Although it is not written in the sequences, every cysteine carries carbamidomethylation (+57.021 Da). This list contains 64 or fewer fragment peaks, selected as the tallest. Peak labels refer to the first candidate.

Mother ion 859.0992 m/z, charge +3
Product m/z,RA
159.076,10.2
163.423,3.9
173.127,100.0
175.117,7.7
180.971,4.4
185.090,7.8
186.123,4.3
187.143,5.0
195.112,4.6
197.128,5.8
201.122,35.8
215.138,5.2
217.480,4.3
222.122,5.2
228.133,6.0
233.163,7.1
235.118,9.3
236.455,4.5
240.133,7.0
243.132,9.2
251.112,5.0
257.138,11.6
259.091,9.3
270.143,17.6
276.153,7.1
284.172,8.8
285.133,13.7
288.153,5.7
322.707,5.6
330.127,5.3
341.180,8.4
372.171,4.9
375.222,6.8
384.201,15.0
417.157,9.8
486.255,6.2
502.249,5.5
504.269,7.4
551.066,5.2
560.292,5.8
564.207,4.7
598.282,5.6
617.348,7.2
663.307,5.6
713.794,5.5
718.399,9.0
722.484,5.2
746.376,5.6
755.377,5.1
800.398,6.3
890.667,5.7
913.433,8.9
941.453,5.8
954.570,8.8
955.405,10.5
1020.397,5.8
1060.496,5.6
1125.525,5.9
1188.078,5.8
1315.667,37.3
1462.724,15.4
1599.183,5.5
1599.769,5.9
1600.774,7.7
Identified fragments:
y2	276.153
y3	375.222
y4	504.269
y5	617.348
y6	718.399
y11	1315.667
y12	1462.724
y13++	800.398
y20++	1188.078
b2	201.122
b3	288.153
y4-H2O	486.255
b3-H2O	270.143
b4-H2O	341.180
a2	173.127
int(SA)	159.076
int(TI-CO)	187.143
int(TI-H2O)	197.128
int(TI)	215.138
int(EI)	243.132
int(HF-CO)	257.138
int(EE)	259.091
int(HF)	285.133
int(AEE)	330.127
int(EEI)	372.171
int(FVH)	384.201
int(SAEE)	417.157
int(PEENK)	598.282
Top hit: SLSAEEIFVHFPEENKTIEVEK - probable
Chemical formula: C116H179N27O39
Bond coverage: 10 of 21
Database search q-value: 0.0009
Protein: AAA ATPase (Fjoh_0999, A5FL82)
Location: 324-345
Organism: Flavobacterium johnsoniae

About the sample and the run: Sample origin: Flavobacterium johnsoniae UW101. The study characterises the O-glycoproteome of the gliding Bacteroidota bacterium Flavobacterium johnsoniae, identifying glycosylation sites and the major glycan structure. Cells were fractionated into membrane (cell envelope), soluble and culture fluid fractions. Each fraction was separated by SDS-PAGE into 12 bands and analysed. The sample: strain: UW101; material: soluble fraction; extract: SDS-PAGE gel bands, trypsin digest. Proteins were digested with trypsin. Instrument = Orbitrap Fusion Lumos.